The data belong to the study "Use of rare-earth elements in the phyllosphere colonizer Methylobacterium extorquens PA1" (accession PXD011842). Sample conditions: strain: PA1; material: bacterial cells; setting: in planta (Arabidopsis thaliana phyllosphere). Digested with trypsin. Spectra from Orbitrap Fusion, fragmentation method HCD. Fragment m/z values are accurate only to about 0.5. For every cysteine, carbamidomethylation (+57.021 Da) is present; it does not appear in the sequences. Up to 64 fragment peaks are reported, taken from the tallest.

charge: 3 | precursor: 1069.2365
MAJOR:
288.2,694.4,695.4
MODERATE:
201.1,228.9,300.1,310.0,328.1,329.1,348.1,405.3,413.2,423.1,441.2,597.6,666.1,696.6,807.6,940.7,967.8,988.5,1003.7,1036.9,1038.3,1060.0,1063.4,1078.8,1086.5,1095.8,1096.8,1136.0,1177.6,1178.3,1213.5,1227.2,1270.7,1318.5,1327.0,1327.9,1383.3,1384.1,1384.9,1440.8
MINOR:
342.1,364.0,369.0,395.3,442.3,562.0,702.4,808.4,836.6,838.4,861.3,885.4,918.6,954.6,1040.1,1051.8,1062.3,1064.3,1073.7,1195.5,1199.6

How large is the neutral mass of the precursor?
Take the m/z, subtract 1.00728, multiply what remains by 3, and you get 3204.688 Da.

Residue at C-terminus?
R (arginine).

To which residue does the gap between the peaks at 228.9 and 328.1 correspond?
gap=99.2; residue=valine (V); residue mass=99.1

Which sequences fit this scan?
EVVIINNAYGGAPRPIYEDVVELPPPDIR
ID confidence: very high, 99%
Not ruled out: none

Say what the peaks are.
| m/z | ion |
|---|---|
| 288.2 | y(2) |
| 694.4 | y(6) |
| 807.6 | y(7) |
| 954.6 | y(16)^2 |
| 1095.8 | y(20)^2 |
| 1177.6 | y(21)^2 |
| 1327.0 | y(24)^2 |
| 1383.3 | y(25)^2 |
| 228.9 | b(2) |
| 328.1 | b(3) |
| 441.2 | b(4) |
| 1073.7 | b(10) |
| 1036.9 | b(19)^2 |
| 1136.0 | b(21)^2 |
| 918.6 | y(8)-H2O |
| 423.1 | b(4)-H2O |
| 836.6 | b(8)-NH3 |
| 201.1 | a(2) |
| 300.1 | a(3) |
| 413.2 | a(4) |
| 988.5 | a(9) |
| 1086.5 | b(20)^2 or y(20)-H2O^2 |
| 1063.4 | precursor-H2O^3 |
| 442.3 | b(4) M+1 |
| 808.4 | y(7) M+1 |

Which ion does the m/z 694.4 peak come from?
The m/z 694.4 peak is y(6), meaning the last 6 residues (PPPDIR), charge 1+.

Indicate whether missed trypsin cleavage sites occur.
Count: 0.

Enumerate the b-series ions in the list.
b2, b3, b4, b10, b19 and b21.